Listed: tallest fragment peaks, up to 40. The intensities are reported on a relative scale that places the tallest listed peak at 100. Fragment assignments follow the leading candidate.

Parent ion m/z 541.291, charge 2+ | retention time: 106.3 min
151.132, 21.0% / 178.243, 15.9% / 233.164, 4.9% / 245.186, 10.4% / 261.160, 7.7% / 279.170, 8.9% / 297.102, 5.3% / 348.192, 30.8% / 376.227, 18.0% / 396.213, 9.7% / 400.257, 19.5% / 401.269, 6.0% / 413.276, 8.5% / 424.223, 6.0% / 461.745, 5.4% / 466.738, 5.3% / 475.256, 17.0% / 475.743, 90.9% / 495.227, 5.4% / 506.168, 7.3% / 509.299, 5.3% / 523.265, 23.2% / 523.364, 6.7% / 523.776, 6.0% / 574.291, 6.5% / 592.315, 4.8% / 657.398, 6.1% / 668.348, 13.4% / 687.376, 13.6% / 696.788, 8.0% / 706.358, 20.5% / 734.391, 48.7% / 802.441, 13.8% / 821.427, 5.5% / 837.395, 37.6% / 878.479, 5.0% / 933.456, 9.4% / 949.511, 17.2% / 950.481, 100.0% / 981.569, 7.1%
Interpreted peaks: y2 +IL = 245.19; y3 +M = 376.23; y6 +PFN = 734.39; y7 +S = 821.43; b2 +FL = 261.16; b3 +S = 348.19; b5 +PF = 592.32; b6 +N = 706.36; b7 +M = 837.40; b8 +I = 950.48; b8-NH3 = 933.46; a2 = 233.16
Assignment: FLSPFNMIL
P(correct): 99%
Other candidates: nothing close
Mods: none
Formula: C53H80N10O12S
Calculated monoisotopic mass: 1080.5678 Da
Bond coverage: 6 of 8
Protein match: PRA1 family protein 3 (ARL6IP5, O75915)
Location: 60-68
Taxon: Homo sapiens
Observed mass: 1080.567 Da
Order not fixed by the main ion series: F1-L2, P4-F5

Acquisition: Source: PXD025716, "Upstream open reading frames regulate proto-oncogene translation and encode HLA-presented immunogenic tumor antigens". In terms of species, the sample is from Homo sapiens. Data were acquired on peptides that had not been treated with a protease. Precursor fragmentation: CID.